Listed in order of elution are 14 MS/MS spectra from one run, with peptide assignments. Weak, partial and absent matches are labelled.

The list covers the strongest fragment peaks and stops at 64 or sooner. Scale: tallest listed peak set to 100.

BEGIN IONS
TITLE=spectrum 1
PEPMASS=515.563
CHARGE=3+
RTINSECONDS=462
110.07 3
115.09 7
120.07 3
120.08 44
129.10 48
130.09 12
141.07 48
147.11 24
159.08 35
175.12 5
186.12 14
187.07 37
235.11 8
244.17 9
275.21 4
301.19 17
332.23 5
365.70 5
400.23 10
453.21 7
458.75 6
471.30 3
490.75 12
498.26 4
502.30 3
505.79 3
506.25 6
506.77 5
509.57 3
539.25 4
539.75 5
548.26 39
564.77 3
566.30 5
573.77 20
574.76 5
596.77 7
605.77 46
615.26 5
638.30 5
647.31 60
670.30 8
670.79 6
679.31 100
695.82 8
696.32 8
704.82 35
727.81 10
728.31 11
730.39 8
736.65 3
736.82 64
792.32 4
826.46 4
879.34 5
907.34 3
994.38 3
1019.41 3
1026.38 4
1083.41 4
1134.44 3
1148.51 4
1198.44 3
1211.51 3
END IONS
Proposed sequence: ADFDDREESM(ox)GKK as its M+1 isotope, probability 99%
Explained intensity: 75%; Observed mass: 1543.667 Da (M+1 peak)
Fragment assignments:
| m/z | ion |
|---|---|
| 120.08 | imm F |
| 129.10 | y1-H2O |
| 130.09 | y1-NH3 |
| 147.11 | y1 |
| 159.08 | a2 |
| 186.12 | GK internal |
| 187.07 | b2 |
| 275.21 | y2 |
| 332.23 | y3 |
| 453.21 | y11^3+ |
| 458.75 | y8-CH4SO^2+ |
| 490.75 | y8^2+ |
| 502.30 | y5-CH4SO |
| 539.25 | y9-H2O^2+ |
| 539.75 | y9-H2O^2+ isotope |
| 548.26 | y9^2+ |
| 566.30 | y5 |
| 573.77 | y10-CH4SO^2+ |
| 596.77 | y10-H2O^2+ |
| 605.77 | y10^2+ |
| 647.31 | y11-CH4SO^2+ |
| 670.30 | y11-H2O^2+ |
| 670.79 | y11-NH3^2+ |
| 679.31 | y11^2+ |
| 704.82 | y12-CH4SO^2+ |
| 727.81 | y12-H2O^2+ |
| 728.31 | y12-NH3^2+ |
| 736.82 | y12^2+ |

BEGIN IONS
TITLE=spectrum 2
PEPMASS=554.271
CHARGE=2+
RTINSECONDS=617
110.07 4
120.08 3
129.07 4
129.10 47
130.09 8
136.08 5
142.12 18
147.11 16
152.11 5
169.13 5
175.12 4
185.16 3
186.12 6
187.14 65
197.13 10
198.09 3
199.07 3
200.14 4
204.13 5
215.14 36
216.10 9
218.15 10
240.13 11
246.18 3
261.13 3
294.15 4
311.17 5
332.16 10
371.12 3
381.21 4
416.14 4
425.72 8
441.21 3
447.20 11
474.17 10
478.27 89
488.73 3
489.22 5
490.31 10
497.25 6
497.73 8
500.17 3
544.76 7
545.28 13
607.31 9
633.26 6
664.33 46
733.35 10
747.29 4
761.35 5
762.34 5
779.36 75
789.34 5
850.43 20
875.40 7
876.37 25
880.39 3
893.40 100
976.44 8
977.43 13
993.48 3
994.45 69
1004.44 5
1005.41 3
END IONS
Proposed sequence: ITNN(deam)GEPYAK, probability 99%
Explained intensity: 77%; Observed mass: 1106.527 Da
Fragment assignments:
| m/z | ion |
|---|---|
| 129.10 | y1-H2O |
| 130.09 | y1-NH3 |
| 136.08 | imm Y |
| 147.11 | y1 |
| 187.14 | a2 |
| 197.13 | b2-H2O |
| 198.09 | TN-H2O internal |
| 200.14 | y2-H2O |
| 215.14 | b2 |
| 216.10 | TN internal |
| 218.15 | y2 |
| 261.13 | PY internal |
| 311.17 | b3-H2O |
| 332.16 | PYA internal |
| 381.21 | y3 |
| 416.14 | NN(deam)GE internal |
| 478.27 | y4 |
| 488.73 | y9-H2O^2+ |
| 489.22 | y9-NH3^2+ |
| 497.73 | y9^2+ |
| 607.31 | y5 |
| 664.33 | y6 |
| 761.35 | y7-H2O |
| 762.34 | y7-NH3 |
| 779.36 | y7 |
| 875.40 | y8-H2O |
| 876.37 | y8-NH3 |
| 893.40 | y8 |
| 976.44 | y9-H2O |
| 977.43 | y9-NH3 |
| 994.45 | y9 |

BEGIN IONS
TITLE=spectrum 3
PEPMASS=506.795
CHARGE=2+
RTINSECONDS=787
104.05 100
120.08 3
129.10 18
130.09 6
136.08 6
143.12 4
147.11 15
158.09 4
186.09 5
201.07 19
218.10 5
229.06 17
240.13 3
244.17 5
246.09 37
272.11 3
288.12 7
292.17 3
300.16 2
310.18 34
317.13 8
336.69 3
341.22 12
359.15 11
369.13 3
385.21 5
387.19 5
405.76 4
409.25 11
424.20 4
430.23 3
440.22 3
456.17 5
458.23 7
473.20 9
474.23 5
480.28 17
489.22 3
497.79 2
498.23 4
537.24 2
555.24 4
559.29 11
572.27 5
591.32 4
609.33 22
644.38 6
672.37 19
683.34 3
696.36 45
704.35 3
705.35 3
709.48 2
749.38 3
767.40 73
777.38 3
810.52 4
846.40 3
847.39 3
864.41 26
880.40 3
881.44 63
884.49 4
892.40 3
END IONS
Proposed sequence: SDTVRIPPK, probability 80% / another sequence or form, probability 20%
Observed mass: 1011.575 Da
Fragment assignments:
| m/z | ion |
|---|---|
| 129.10 | y1-H2O |
| 130.09 | y1-NH3 |
| 147.11 | y1 |
| 244.17 | y2 |
| 336.69 | b6^2+ |
| 341.22 | y3 |
| 385.21 | b7^2+ |
| 405.76 | y7^2+ |
| 497.79 | precursor-H2O^2+ |
| 559.29 | b5 |
| 644.38 | a6 |
| 672.37 | b6 |
| 709.48 | y6 |
| 810.52 | y7 |

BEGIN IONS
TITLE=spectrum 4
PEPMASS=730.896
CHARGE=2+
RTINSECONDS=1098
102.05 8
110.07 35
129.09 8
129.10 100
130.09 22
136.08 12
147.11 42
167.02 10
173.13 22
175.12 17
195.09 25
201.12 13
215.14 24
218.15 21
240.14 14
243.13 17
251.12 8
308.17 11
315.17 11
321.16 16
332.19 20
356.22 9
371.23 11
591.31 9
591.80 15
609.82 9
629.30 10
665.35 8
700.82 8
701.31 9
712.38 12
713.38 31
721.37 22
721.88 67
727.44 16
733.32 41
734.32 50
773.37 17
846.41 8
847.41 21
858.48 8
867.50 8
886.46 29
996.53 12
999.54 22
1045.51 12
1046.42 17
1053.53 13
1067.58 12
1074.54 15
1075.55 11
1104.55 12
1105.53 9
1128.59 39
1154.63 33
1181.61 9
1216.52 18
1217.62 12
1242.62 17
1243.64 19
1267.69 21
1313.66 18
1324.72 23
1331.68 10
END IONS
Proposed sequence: SISERAEILENAK as its M+1 isotope, probability 99%
Explained intensity: 43%; Observed mass: 1459.777 Da (M+1 peak)
Fragment assignments:
| m/z | ion |
|---|---|
| 102.05 | imm E |
| 129.10 | y1-H2O |
| 130.09 | y1-NH3 |
| 147.11 | y1 |
| 173.13 | a2 |
| 201.12 | b2 |
| 218.15 | y2 |
| 315.17 | y3-NH3 |
| 332.19 | y3 |
| 356.22 | EIL internal |
| 721.37 | precursor-H2O^2+ |
| 721.88 | precursor-NH3^2+ |
| 773.37 | b7 |
| 886.46 | b8 |
| 999.54 | b9 |
| 1128.59 | b10 |
| 1154.63 | y10-H2O |
| 1242.62 | b11 |
| 1313.66 | b12 |

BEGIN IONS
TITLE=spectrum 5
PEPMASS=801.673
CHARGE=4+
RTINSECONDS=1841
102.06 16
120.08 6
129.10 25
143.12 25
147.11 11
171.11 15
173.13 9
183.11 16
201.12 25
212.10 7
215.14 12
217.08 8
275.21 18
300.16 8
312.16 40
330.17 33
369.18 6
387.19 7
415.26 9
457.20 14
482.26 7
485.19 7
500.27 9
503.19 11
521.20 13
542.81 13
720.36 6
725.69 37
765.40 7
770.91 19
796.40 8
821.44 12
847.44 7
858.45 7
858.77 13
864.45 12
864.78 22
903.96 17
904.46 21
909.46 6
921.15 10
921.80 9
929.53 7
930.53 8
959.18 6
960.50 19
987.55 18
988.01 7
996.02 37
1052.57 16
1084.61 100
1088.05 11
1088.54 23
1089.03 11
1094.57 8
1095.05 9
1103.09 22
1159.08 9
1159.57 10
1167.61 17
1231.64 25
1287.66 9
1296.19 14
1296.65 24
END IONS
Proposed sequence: LSEIGIEGAETIAINTDKQHLEH(ox)INADKK, probability 35% / LSEIGIEGAETIAINTDKQH(ox)LEHINADKK, probability 35% / another sequence or form, probability 30%
Observed mass: 3202.663 Da
Fragment assignments under the best match:
| m/z | ion |
|---|---|
| 102.06 | imm E |
| 129.10 | y1-H2O |
| 147.11 | y1 |
| 173.13 | a2 |
| 183.11 | b2-H2O |
| 201.12 | b2 |
| 275.21 | y2 |
| 300.16 | EIG internal |
| 312.16 | b3-H2O |
| 330.17 | b3 |
| 482.26 | b5-H2O |
| 500.27 | b5 |
| 821.44 | y22^3+ |
| 864.45 | y23^3+ |
| 864.78 | y23^3+ isotope |
| 903.96 | y15^2+ |
| 904.46 | y15^2+ isotope |
| 921.15 | y25^3+ |
| 960.50 | y16^2+ |
| 996.02 | y17^2+ |
| 1052.57 | y18^2+ |
| 1094.57 | y19-NH3^2+ |
| 1103.09 | y19^2+ |
| 1159.08 | y20-NH3^2+ |
| 1167.61 | y20^2+ |
| 1231.64 | y22^2+ |
| 1287.66 | y23-NH3^2+ |

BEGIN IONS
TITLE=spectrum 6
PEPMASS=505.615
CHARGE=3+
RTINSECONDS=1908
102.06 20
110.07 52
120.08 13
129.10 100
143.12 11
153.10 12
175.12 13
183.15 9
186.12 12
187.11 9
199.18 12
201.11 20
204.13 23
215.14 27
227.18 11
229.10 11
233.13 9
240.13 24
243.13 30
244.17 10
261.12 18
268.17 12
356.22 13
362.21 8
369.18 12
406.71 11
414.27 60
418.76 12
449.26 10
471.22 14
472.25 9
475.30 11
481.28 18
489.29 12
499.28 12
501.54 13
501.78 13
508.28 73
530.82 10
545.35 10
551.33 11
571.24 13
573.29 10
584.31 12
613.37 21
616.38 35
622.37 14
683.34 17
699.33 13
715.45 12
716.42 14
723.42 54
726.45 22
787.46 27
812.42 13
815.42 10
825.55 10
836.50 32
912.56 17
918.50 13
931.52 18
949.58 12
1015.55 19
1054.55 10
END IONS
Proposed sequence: PMELISEVAELKR, probability 90%
Explained intensity: 14%; Observed mass: 1513.823 Da
Fragment assignments:
| m/z | ion |
|---|---|
| 102.06 | imm E |
| 175.12 | y1 |
| 201.11 | a2 |
| 229.10 | b2 |
| 471.22 | b4 |
| 545.35 | y4 |
| 584.31 | b5 |
| 616.38 | y5 |
| 715.45 | y6 |
| 931.52 | y8 |

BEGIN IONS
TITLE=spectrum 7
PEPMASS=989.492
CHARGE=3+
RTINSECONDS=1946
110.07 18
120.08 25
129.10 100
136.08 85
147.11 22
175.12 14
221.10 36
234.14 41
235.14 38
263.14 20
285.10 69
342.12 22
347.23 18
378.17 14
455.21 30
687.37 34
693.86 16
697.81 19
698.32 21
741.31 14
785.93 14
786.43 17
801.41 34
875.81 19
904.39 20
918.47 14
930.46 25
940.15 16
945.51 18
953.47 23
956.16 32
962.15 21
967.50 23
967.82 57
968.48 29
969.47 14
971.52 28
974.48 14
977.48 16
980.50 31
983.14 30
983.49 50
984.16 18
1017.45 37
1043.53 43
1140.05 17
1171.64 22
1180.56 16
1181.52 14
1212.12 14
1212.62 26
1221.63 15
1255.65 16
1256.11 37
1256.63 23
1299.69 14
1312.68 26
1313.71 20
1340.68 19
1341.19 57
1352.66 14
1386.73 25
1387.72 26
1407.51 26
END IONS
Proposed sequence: M(ox)HGLGNDYIYVDAISQKIENPNEISK as its M+2 isotope, probability 65% / MH(ox)GLGNDYIYVDAISQKIENPNEISK as its M+2 isotope, probability 30%
Observed mass: 2965.454 Da (M+2 peak)
Fragment assignments under the best match:
| m/z | ion |
|---|---|
| 110.07 | imm H |
| 129.10 | y1-H2O |
| 136.08 | imm Y |
| 147.11 | y1 |
| 221.10 | b2-CH4SO |
| 234.14 | y2 |
| 285.10 | b2 |
| 342.12 | b3 |
| 347.23 | y3 |
| 378.17 | YVD internal |
| 455.21 | b4 |
| 687.37 | y6 |
| 693.86 | y12^2+ |
| 697.81 | b12^2+ |
| 741.31 | b7 |
| 785.93 | y14^2+ |
| 786.43 | y14^2+ isotope |
| 801.41 | y7 |
| 930.46 | y8 |
| 983.14 | precursor-NH3^3+ |
| 1017.45 | b9 |
| 1043.53 | y9 |
| 1171.64 | y10 |
| 1299.69 | y11 |
| 1340.68 | y24^2+ |
| 1341.19 | y24^2+ isotope |
| 1386.73 | y12 |
| 1387.72 | y12 isotope |

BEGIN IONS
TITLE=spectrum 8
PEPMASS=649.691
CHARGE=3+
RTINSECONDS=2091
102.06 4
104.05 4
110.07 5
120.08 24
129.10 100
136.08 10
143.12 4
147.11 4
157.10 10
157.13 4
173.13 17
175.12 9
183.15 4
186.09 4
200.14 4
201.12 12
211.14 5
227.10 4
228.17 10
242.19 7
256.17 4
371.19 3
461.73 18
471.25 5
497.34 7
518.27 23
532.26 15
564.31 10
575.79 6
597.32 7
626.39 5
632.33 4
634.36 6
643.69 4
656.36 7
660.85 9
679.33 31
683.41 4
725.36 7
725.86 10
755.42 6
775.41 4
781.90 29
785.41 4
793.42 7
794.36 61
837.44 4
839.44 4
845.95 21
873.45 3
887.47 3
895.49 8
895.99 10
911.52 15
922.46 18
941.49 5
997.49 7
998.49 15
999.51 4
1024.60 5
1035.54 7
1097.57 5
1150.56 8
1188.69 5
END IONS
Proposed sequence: GVVKLEGIDLKDFGWNR as its M+1 isotope, probability 99%
Explained intensity: 76%; Observed mass: 1946.051 Da (M+1 peak)
Fragment assignments:
| m/z | ion |
|---|---|
| 102.06 | imm E |
| 120.08 | imm F |
| 129.10 | a2 |
| 157.10 | b2 |
| 175.12 | y1 |
| 228.17 | a3 |
| 242.19 | KL internal |
| 256.17 | b3 |
| 461.73 | y7^2+ |
| 497.34 | b5 |
| 518.27 | y8^2+ |
| 532.26 | y4 |
| 564.31 | y14^3+ |
| 575.79 | y9^2+ |
| 597.32 | y15^3+ |
| 626.39 | b6 |
| 632.33 | y10^2+ |
| 634.36 | b12^2+ |
| 643.69 | precursor-NH3^3+ |
| 660.85 | y11^2+ |
| 679.33 | y5 |
| 683.41 | b7 |
| 725.36 | y12^2+ |
| 725.86 | y12^2+ isotope |
| 781.90 | y13^2+ |
| 794.36 | y6 |
| 837.44 | y14-NH3^2+ |
| 845.95 | y14^2+ |
| 895.49 | y15^2+ |
| 895.99 | y15^2+ isotope |
| 911.52 | b9 |
| 922.46 | y7 |
| 1024.60 | b10 |
| 1035.54 | y8 |
| 1150.56 | y9 |

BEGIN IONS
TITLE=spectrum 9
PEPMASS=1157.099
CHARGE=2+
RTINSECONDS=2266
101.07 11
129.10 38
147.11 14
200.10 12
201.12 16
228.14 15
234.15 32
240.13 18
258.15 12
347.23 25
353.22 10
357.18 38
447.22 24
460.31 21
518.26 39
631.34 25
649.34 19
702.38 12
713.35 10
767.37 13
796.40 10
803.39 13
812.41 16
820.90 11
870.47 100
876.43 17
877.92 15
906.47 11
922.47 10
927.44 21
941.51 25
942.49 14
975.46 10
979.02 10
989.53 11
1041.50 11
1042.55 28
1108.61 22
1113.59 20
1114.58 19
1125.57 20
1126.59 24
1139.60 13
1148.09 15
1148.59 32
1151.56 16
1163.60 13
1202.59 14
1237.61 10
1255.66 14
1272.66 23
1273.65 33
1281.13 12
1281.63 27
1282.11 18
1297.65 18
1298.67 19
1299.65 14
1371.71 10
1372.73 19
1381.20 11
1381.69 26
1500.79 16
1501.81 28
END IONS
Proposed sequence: LNELENVEVFHEDAN(deam)VLLSK, probability 75% / LNELENVEVFHEDANVLLSK as its M+1 isotope, probability 15%
Observed mass: 2312.183 Da
Fragment assignments under the best match:
| m/z | ion |
|---|---|
| 129.10 | y1-H2O |
| 147.11 | y1 |
| 228.14 | b2 |
| 234.15 | y2 |
| 347.23 | y3 |
| 357.18 | b3 |
| 460.31 | y4 |
| 713.35 | b6 |
| 812.41 | b7 |
| 877.92 | b15^2+ |
| 922.47 | y16^2+ |
| 927.44 | b16^2+ |
| 975.46 | b17-NH3^2+ |
| 979.02 | y17^2+ |
| 989.53 | y9 |
| 1126.59 | y10 |
| 1148.09 | precursor-H2O^2+ |
| 1148.59 | precursor-NH3^2+ |
| 1255.66 | y11-H2O |
| 1273.65 | y11 |
| 1372.73 | y12 |

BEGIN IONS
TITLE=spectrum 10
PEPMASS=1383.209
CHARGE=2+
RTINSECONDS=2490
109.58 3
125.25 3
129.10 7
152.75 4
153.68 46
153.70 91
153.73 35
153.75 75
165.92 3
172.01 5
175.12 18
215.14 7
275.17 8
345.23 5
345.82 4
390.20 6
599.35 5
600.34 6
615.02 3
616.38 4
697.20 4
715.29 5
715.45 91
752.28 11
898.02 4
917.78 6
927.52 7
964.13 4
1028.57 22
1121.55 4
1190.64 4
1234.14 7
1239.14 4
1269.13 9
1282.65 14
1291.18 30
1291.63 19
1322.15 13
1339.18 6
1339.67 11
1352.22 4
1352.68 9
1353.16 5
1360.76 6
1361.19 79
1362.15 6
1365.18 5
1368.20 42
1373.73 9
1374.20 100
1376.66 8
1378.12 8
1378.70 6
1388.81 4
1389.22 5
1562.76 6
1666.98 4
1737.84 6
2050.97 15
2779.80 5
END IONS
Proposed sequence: SPNSSQEVFTPVTVLETPDVTVAGIR with a sodium ion in place of a proton (+21.982 Da); the site is not settled, probability 40% / another sequence or form, probability 60%
Observed mass: 2764.403 Da
Fragment assignments:
| m/z | ion |
|---|---|
| 175.12 | y1 |
| 345.23 | y3 |
| 599.35 | y6-NH3 |
| 616.38 | y6 |
| 715.45 | y7 |
| 752.28 | b7 |
| 927.52 | y9 |
| 1028.57 | y10 |
| 1190.64 | y22^2+ |
| 1234.14 | y23^2+ |
| 1282.65 | y24-NH3^2+ |
| 1291.18 | y24^2+ |
| 1339.67 | y25^2+ |
| 1374.20 | precursor-H2O^2+ |
| 1737.84 | b16 |
| 2050.97 | b19 |

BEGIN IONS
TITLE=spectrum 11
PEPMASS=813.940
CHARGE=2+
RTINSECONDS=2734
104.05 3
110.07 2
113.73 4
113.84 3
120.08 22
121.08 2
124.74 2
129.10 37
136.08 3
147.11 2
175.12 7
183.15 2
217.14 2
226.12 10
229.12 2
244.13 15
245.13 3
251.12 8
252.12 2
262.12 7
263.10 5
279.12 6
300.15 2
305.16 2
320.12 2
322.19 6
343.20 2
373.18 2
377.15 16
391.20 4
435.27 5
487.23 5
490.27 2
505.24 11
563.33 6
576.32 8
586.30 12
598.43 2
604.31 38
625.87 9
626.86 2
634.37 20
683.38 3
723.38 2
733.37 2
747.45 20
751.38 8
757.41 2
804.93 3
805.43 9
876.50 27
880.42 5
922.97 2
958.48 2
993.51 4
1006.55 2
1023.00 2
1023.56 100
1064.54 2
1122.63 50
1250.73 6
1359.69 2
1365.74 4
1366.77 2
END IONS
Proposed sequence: GGFDKVFEIAQIFR, probability 99%
Explained intensity: 78%; Observed mass: 1625.865 Da
Fragment assignments:
| m/z | ion |
|---|---|
| 120.08 | imm F |
| 121.08 | imm F isotope |
| 175.12 | y1 |
| 244.13 | DK internal |
| 262.12 | b3 |
| 263.10 | FD internal |
| 305.16 | y2-NH3 |
| 320.12 | GFD internal |
| 322.19 | y2 |
| 377.15 | b4 |
| 391.20 | FDK internal |
| 435.27 | y3 |
| 487.23 | b5-H2O |
| 490.27 | FDKV internal |
| 505.24 | b5 |
| 563.33 | y4 |
| 576.32 | a6 |
| 586.30 | b6-H2O |
| 604.31 | b6 |
| 625.87 | y10^2+ |
| 634.37 | y5 |
| 683.38 | y11^2+ |
| 723.38 | a7 |
| 733.37 | b7-H2O |
| 747.45 | y6 |
| 751.38 | b7 |
| 804.93 | precursor-H2O^2+ |
| 876.50 | y7 |
| 880.42 | b8 |
| 993.51 | b9 |
| 1006.55 | y8-NH3 |
| 1023.56 | y8 |
| 1064.54 | b10 |
| 1122.63 | y9 |
| 1250.73 | y10 |

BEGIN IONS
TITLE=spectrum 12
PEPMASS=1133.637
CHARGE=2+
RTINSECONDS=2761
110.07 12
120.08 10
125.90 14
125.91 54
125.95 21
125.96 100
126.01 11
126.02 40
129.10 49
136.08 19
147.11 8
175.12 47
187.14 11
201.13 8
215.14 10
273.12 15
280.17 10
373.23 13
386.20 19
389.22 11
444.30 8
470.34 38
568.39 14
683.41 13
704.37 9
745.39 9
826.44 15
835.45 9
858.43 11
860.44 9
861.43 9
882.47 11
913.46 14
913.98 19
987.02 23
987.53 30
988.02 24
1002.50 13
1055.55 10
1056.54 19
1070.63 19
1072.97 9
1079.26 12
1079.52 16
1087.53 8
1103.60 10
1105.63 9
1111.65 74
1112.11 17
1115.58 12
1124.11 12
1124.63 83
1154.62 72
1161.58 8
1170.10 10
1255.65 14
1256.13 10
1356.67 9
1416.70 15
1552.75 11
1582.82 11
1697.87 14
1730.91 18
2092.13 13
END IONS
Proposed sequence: GKLIRDLLSDYVYNLVVER as its M+1 isotope, probability 80% / another sequence or form, probability 20%
Observed mass: 2265.259 Da (M+1 peak)
Fragment assignments:
| m/z | ion |
|---|---|
| 136.08 | imm Y |
| 175.12 | y1 |
| 386.20 | y3-NH3 |
| 568.39 | b5 |
| 683.41 | b6 |
| 1111.65 | b10 |
| 1124.63 | precursor-NH3^2+ |
| 1154.62 | y9 |
| 1356.67 | y11 |
| 1582.82 | y13 |
| 1697.87 | y14 |

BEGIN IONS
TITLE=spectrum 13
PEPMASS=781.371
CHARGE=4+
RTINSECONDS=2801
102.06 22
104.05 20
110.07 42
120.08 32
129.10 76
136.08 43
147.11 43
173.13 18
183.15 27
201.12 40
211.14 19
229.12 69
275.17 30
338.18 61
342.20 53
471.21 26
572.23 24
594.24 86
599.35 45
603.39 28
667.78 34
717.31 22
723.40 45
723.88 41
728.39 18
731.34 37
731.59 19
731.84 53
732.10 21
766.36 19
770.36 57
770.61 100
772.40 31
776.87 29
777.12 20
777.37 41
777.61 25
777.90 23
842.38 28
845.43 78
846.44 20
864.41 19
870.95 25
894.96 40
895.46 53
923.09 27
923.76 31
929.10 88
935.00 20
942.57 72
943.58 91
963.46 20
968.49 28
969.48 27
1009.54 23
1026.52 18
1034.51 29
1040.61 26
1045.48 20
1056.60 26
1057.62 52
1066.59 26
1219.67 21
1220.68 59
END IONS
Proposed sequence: TVHPPLEEMDFVEDYARDLVEPLNGAK plus a calcium ion in place of two protons (+37.947 Da), site not determined, probability 40% / another sequence or form, probability 60%
Observed mass: 3121.455 Da
Fragment assignments:
| m/z | ion |
|---|---|
| 102.06 | imm E |
| 104.05 | imm M |
| 110.07 | imm H |
| 120.08 | imm F |
| 129.10 | y1-H2O |
| 136.08 | imm Y |
| 147.11 | y1 |
| 173.13 | a2 |
| 201.12 | b2 |
| 275.17 | y3 |
| 338.18 | b3 |
| 342.20 | LVE internal |
| 471.21 | b8^2+ |
| 594.24 | b10^2+ |
| 599.35 | y6 |
| 667.78 | b11^2+ |
| 717.31 | b12^2+ |
| 723.40 | y13^2+ |
| 728.39 | y7 |
| 731.34 | y25^4+ |
| 731.59 | y25^4+ isotope |
| 731.84 | y25^4+ 2nd isotope |
| 772.40 | y14-NH3^2+ |
| 776.87 | precursor-H2O^4+ |
| 777.12 | precursor-NH3^4+ |
| 777.37 | precursor-NH3^4+ isotope |
| 777.61 | precursor-NH3^4+ 2nd isotope |
| 845.43 | y15^2+ |
| 894.96 | y16^2+ |
| 895.46 | y16^2+ isotope |
| 929.10 | y24^3+ |
| 968.49 | y17^2+ |

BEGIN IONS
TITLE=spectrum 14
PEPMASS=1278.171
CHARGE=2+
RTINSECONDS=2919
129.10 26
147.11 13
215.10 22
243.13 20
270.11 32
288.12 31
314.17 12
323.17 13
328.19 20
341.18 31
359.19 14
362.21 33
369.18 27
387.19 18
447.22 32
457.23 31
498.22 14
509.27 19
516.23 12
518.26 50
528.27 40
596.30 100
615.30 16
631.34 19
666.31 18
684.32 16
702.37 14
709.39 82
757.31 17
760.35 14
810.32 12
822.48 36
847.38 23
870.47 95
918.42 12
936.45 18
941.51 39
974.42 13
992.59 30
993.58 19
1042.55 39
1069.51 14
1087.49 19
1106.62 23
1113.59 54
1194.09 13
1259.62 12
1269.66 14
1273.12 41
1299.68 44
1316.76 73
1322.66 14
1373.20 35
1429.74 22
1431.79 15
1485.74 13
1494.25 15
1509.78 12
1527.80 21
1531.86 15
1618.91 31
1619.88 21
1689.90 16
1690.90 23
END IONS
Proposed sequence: DVIEASSYASTNPLNGLIISFNTK as its M+1 isotope, probability 60% / DVIEASSYASTN(deam)PLNGLIISFNTK, probability 25%
Observed mass: 2554.327 Da (M+1 peak)
Fragment assignments under the best match:
| m/z | ion |
|---|---|
| 129.10 | y1-H2O |
| 147.11 | y1 |
| 215.10 | b2 |
| 270.11 | EAS-H2O internal |
| 288.12 | EAS internal |
| 314.17 | IEA internal |
| 328.19 | b3 |
| 362.21 | y3 |
| 457.23 | b4 |
| 509.27 | y4 |
| 528.27 | b5 |
| 596.30 | y5 |
| 615.30 | b6 |
| 684.32 | b7-H2O |
| 709.39 | y6 |
| 822.48 | y7 |
| 847.38 | b8-H2O |
| 918.42 | b9-H2O |
| 936.45 | b9 |
| 992.59 | y9 |
| 1106.62 | y10 |
| 1316.76 | y12 |
| 1531.86 | y14 |
| 1618.91 | y15 |
| 1689.90 | y16 |
| 1690.90 | y16 isotope |

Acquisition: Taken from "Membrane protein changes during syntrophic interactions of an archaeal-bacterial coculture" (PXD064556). The study's record names Nitratidesulfovibrio vulgaris str. Hildenborough and Methanococcus maripaludis S2. Recorded for this sample: treatment: monoculture; material: whole cells; medium: CCMA medium, anaerobic, 37 °C; time: stationary phase. Proteins were digested with trypsin. Instrument: Orbitrap Exploris 480, HCD.